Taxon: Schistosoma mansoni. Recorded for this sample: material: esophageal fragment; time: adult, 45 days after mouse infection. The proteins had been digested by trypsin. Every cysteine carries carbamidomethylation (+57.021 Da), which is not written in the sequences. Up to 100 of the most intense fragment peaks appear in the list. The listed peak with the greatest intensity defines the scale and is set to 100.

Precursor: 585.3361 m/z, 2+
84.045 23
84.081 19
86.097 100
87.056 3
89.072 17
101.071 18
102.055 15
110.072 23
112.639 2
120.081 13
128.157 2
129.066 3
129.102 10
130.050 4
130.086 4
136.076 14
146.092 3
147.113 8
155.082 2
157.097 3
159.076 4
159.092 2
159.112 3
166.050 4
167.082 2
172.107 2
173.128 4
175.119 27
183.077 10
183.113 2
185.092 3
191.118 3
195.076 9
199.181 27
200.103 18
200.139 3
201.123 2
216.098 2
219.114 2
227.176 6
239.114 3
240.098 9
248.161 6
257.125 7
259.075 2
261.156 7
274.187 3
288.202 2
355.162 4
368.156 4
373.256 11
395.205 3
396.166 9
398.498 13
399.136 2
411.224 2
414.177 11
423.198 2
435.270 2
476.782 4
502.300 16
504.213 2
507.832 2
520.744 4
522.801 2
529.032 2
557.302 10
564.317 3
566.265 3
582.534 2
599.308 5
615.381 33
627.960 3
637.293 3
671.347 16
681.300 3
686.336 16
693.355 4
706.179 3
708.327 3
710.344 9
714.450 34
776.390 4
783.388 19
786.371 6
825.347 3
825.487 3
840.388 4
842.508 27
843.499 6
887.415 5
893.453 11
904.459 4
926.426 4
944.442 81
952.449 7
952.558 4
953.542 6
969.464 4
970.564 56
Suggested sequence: AQQQVLEVVR
Conf.: 0.99
Modifications: none | Molecular formula: C50H88N16O16 | Theoretical neutral mass: 1168.6564 Da | Precursor mass error: +1.0 ppm | Neutral mass: 1168.658 Da | Order taken from the database: A1-Q2
Peak annotations: 86.097 = imm L/I, 970.564 = y8, 714.450 = y6, 615.381 = y5, 842.508 = y7, 175.119 = y1, 84.045 = imm E-H2O, 200.103 = b2, 101.071 = imm Q, 502.300 = y4, 102.055 = imm E, 373.256 = y3, 183.077 = b2-NH3, 953.542 = y8-NH3, 952.558 = y8-H2O, 476.782 = y8-H2O^2, 825.487 = y7-NH3, 274.187 = y2, 172.107 = a2
Apparently also in the isolation window: EFHLGDSGEPSSTYTK (3+, m/z 585.60): 147.113 = y1, 248.161 = y2, 411.224 = y3, 414.177 = b3, 686.336 = y6, 783.388 = y7